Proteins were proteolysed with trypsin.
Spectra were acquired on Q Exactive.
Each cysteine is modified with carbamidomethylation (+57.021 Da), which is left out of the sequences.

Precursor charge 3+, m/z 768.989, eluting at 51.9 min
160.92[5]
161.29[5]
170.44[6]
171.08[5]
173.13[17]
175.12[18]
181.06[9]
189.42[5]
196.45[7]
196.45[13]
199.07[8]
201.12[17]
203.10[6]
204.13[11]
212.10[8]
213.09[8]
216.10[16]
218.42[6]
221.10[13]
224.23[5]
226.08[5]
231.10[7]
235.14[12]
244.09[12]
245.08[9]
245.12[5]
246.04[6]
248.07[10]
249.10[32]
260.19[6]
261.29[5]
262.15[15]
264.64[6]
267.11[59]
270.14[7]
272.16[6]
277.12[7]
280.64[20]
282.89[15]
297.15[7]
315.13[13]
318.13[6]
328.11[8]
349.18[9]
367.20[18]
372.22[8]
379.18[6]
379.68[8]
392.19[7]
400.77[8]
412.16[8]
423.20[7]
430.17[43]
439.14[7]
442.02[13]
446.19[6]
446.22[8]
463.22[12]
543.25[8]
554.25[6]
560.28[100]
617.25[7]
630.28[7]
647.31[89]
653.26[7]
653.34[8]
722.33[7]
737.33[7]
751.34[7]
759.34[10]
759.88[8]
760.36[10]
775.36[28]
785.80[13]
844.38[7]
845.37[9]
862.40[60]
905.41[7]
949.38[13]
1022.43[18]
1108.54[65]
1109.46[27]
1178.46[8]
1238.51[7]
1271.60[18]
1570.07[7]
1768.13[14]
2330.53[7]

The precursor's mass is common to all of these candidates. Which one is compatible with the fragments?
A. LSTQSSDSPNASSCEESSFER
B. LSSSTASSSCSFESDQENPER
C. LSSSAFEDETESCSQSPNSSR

C

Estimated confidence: 99%
Explained peaks:
  173.13 a2+
  175.12 y1+
  201.12 b2+
  203.10 int(ET-CO)
  212.10 int(PN)
  213.09 int(ET-H2O)
  216.10 int(SQ)
  231.10 int(ET)
  245.08 int(ED)
  245.12 y2-NH3+
  248.07 int(SC)
  262.15 y2+
  270.14 b3-H2O+
  277.12 int(FE)
  280.64 y5++
  318.13 int(TES)
  349.18 y3+
  379.18 y7-H2O++
  446.19 y4-NH3+
  446.22 b5+
  463.22 y4+
  543.25 y5-NH3+
  560.28 y5+
  630.28 y6-NH3+
  647.31 y6+
  722.33 b7+
  775.36 y7+
  844.38 y8-H2O+
  845.37 y8-NH3+
  862.40 y8+
  1022.43 y9+
  1109.46 y10+
  1238.51 y11+